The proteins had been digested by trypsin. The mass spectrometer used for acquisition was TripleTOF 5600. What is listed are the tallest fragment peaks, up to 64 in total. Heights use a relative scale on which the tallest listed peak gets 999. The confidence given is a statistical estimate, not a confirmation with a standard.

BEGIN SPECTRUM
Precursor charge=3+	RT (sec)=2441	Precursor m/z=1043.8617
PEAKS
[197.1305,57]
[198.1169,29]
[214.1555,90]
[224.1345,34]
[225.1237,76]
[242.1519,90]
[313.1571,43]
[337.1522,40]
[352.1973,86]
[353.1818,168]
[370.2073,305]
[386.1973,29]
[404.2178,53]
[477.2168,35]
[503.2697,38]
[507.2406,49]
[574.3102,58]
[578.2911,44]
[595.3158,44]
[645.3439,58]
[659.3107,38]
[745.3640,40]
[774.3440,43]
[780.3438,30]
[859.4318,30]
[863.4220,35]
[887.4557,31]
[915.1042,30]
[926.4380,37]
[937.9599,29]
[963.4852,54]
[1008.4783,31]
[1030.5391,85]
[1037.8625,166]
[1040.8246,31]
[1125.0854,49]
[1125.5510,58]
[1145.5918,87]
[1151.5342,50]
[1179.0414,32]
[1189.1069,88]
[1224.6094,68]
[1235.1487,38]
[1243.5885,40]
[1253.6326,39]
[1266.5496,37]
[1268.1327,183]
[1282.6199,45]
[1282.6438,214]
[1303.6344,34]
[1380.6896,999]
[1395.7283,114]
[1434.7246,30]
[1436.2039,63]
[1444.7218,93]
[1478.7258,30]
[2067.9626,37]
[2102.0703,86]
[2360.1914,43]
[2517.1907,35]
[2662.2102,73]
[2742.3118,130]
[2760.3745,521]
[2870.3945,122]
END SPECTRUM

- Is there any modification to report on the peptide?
  No, none.

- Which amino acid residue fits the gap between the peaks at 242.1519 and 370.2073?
  Subtraction gives 128.0554, which matches the residue mass of glutamine (Q) (128.0586).

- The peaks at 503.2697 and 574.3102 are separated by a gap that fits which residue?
  They sit 71.0405 apart, and that matches alanine (A) (residue mass 71.0371).

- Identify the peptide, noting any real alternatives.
  - QLQPGASAQFDLTYTLLHDSAQVAAVEQK | 99%

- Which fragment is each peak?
  404.2178 y3, 503.2697 y4, 574.3102 y5, 645.3439 y6, 1030.5391 y10, 1145.5918 y11, 1282.6438 y12, 1395.7283 y13, 2102.0703 y19, 1125.0854 y20^2+, 1189.1069 y21^2+, 1224.6094 y22^2+, 1268.1327 y23^2+, 1303.6344 y24^2+, 2760.3745 y26, 1380.6896 y26^2+, 1444.7218 y27^2+, 963.4852 y27^3+, 242.1519 b2, 370.2073 b3, 595.3158 b6, 386.1973 y3-H2O, 2360.1914 y21-NH3, 2517.1907 y23-H2O, 2742.3118 y26-H2O, 2870.3945 y27-H2O, 1436.2039 y27-NH3^2+, 224.1345 b2-H2O, 225.1237 b2-NH3, 352.1973 b3-H2O, 353.1818 b3-NH3, 507.2406 b5-NH3, 578.2911 b6-NH3, 863.4220 b9-H2O, 1125.5510 b11-H2O, 214.1555 a2, 1037.8625 prec-H2O^3+